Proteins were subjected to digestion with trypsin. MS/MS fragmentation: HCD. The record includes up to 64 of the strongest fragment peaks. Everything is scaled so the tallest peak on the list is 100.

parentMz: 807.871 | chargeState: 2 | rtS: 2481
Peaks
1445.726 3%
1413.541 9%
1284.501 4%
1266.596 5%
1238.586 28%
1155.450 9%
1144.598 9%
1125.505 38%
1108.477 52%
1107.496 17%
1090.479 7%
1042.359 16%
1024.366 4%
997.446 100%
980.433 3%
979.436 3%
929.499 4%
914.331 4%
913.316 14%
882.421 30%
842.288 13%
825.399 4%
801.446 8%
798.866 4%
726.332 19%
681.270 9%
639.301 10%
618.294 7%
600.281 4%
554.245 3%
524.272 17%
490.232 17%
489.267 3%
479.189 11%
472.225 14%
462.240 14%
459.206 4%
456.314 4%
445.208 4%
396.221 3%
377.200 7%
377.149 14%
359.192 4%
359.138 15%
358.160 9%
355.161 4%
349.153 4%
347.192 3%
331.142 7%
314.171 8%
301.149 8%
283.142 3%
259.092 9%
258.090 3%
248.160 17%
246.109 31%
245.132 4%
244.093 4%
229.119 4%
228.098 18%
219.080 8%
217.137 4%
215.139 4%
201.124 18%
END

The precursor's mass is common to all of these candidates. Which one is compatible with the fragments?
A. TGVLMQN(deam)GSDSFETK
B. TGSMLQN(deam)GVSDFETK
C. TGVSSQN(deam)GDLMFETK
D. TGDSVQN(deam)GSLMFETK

Answer: B (TGSMLQN(deam)GVSDFETK). Count of matched b and y ions: 4 for A, 14 for B, 3 for C and 3 for D.

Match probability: 0.99
Ions assigned:
ion	m/z
internal-ML-CO	217.137
internal-SM	219.080
b3-H2O	228.098
internal-QN(deam)	244.093
internal-ML	245.132
b3	246.109
y2	248.160
a4	349.153
b4-H2O	359.138
y3-H2O	359.192
b4	377.149
y3	377.200
a5	462.240
b5-H2O	472.225
b5	490.232
y4	524.272
y10-H2O^2+	554.245
b6-H2O	600.281
b6	618.294
y5	639.301
y6	726.332
precursor-H2O^2+	798.866
y7	825.399
y8	882.421
y9-H2O	979.436
y9-H2O isotope	980.433
y9	997.446
y10-H2O	1107.496
y10-NH3	1108.477
y10	1125.505
y11	1238.586